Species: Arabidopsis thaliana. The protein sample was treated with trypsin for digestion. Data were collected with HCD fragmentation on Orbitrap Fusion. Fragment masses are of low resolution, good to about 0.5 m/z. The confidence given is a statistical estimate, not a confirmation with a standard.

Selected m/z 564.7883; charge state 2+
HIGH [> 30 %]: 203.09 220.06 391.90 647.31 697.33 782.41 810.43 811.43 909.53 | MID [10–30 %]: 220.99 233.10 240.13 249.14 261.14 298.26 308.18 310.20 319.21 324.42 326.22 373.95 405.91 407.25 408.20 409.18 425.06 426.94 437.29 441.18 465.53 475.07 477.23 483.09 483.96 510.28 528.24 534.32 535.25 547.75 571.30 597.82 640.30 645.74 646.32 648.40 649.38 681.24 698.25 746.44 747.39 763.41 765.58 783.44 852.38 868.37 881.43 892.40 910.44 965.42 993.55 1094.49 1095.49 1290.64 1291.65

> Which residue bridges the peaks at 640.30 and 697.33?
Gap of 57.03 observed, consistent with residue mass 57.02 for glycine (G).

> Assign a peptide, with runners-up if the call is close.
YPIEHGIVSN
P(correct): 99%

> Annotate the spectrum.
mz,ion
220.06,y2
319.21,y3
868.37,y8
965.42,y9
261.14,b2
640.30,b5
697.33,b6
810.43,b7
405.91,b7++
909.53,b8
203.09,y2-NH3
233.10,a2
782.41,a7
698.25,b6 isotope
811.43,b7 isotope
910.44,b8 isotope

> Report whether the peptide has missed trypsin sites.
No missed sites.

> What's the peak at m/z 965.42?
m/z: 965.42 | Ion: y9 | Description: the last 9 residues (PIEHGIVSN), charge 1+